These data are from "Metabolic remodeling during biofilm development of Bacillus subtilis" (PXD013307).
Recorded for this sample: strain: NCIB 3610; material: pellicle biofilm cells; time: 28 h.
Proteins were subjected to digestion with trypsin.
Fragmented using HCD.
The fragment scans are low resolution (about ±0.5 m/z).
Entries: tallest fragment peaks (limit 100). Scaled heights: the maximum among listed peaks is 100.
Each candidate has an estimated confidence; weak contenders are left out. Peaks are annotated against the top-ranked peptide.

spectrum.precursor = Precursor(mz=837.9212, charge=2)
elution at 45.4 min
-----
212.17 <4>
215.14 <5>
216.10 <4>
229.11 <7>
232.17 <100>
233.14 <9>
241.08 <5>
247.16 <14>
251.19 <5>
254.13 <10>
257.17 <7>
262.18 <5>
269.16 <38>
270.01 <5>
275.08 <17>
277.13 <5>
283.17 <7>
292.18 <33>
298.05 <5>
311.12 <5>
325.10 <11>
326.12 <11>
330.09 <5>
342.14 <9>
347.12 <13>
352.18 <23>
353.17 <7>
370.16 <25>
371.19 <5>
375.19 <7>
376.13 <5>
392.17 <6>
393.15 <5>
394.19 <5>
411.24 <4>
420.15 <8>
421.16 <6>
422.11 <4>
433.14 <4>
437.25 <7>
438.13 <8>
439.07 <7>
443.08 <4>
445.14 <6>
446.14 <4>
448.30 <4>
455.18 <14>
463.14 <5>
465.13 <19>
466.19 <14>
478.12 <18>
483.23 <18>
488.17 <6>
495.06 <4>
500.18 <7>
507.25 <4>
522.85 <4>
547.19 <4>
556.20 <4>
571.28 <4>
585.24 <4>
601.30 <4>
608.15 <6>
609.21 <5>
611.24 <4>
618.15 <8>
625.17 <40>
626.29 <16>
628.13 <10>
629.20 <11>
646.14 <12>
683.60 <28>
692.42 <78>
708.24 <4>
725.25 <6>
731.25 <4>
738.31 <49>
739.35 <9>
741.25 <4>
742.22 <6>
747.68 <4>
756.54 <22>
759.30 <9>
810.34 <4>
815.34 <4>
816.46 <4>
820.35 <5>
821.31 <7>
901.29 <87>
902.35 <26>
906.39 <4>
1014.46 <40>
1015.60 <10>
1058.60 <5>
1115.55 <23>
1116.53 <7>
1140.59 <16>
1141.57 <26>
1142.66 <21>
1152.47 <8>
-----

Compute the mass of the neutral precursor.
M = (m/z − 1.00728) × 2 = 1673.828 Da.

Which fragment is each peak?
- y2+, 232.17
- y3+, 347.12
- y4+, 478.12
- y5+, 625.17
- y6+, 738.31
- y7+, 901.29
- y8+, 1014.46
- y9+, 1115.55
- y12++, 692.42
- b2+, 292.18
- y2-NH3+, 215.14
- y3-NH3+, 330.09
- b2-NH3+, 275.08
- y13++ or b7-H2O+, 756.54
- y5+ isotope, 626.29
- y6+ isotope, 739.35
- y7+ isotope, 902.35
- y8+ isotope, 1015.60
- y9+ isotope, 1116.53

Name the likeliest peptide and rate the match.
YKPGNTLYLFMDGR (prob. 0.99)

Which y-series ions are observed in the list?
y2, y3, y4, y5, y6, y7, y8, y9 and y12.

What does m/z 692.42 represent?
Identity of m/z 692.42: y12++ - the last 12 residues (PGNTLYLFMDGR), charge 2+.